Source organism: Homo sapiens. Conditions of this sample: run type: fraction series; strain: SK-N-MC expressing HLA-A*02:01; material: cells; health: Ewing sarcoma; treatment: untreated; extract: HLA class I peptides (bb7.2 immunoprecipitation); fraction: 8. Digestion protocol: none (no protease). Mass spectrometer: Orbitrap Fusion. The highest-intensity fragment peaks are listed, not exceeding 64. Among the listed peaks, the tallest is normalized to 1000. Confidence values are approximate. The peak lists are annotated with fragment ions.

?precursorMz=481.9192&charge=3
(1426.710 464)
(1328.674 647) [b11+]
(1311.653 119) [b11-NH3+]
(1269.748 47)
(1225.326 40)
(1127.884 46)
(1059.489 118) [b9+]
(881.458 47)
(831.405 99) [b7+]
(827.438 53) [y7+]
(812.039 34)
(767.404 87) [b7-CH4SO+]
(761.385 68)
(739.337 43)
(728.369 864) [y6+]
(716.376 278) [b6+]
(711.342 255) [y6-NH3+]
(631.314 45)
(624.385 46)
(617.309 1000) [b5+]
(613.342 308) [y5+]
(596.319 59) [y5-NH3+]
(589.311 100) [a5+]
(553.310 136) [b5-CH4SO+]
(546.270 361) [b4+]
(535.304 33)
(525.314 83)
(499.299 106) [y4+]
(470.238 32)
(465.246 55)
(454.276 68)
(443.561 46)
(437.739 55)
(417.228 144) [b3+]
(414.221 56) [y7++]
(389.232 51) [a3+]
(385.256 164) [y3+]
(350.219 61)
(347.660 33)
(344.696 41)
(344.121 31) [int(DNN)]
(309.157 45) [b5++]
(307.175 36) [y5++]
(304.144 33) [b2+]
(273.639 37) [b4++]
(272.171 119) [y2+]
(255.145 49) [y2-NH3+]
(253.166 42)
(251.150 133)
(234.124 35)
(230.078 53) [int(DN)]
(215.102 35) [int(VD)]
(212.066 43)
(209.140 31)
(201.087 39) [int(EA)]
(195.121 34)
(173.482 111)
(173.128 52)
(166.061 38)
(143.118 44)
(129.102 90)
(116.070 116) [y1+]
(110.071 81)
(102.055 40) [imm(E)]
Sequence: RM[Oxidation]IEAVDNNLRP 0.99
Mods: oxidation on M2; Chemical formula: C59H102N20O20S; Theoretical neutral mass: 1442.7300 Da; Bond coverage: 10 of 11; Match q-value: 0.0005; Precursor neutral mass: 1442.736 Da